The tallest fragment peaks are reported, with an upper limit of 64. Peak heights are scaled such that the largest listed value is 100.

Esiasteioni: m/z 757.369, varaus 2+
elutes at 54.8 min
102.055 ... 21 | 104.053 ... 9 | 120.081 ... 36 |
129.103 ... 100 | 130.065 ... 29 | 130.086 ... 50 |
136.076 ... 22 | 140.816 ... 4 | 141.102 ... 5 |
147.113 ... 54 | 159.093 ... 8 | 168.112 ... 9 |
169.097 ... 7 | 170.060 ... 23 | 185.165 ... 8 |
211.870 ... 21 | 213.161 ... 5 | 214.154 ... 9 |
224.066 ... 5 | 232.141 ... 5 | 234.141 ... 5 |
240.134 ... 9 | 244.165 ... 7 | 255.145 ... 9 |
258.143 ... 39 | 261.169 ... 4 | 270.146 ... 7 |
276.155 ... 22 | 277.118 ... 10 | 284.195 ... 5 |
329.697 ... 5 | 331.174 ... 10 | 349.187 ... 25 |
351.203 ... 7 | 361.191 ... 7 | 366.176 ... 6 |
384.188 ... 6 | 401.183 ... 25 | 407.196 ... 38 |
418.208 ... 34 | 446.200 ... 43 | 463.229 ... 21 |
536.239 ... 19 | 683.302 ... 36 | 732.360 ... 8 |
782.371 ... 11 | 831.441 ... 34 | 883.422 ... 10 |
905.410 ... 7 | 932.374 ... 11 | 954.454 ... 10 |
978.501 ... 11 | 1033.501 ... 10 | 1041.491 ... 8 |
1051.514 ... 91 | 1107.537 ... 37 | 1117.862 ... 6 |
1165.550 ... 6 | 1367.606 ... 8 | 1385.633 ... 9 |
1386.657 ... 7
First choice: KGYNPATVFEMEK [confident]
Mods: none
Calculated mass: 1512.7283 Da
Explained intensity: 75%
Bonds covered: 11 of 12
Taxon: Clostridioides difficile
Residues whose order the peaks leave open: G2-Y3
Explained peaks: {"immonium E": 102.055, "immonium M": 104.053, "immonium F": 120.081, "y1-H2O": 129.103, "y1-NH3": 130.086, "immonium Y": 136.076, "y1": 147.113, "b2-H2O": 168.112, "b2-NH3": 169.097, "y2-H2O": 258.143, "internal PAT": 270.146, "y2": 276.155, "internal FE": 277.118, "b3-H2O": 331.174, "b3": 349.187, "internal NPAT": 384.188, "y3": 407.196, "b4-NH3": 446.200, "b4": 463.229, "y4": 536.239, "y5": 683.302, "b7": 732.360, "y6": 782.371, "b8": 831.441, "y7": 883.422, "y8": 954.454, "b9": 978.501, "y9-H2O": 1033.501, "y9": 1051.514, "b10": 1107.537, "y10": 1165.550, "b12": 1367.606, "y12": 1385.633}

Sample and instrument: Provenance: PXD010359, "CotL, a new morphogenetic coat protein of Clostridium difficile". The sample comes from Clostridioides difficile 630. The sample: strain: 630; material: spores; extract: total spore proteins, urea 8 M. The digesting enzyme was trypsin. Run on Q Exactive HF, fragmented with HCD.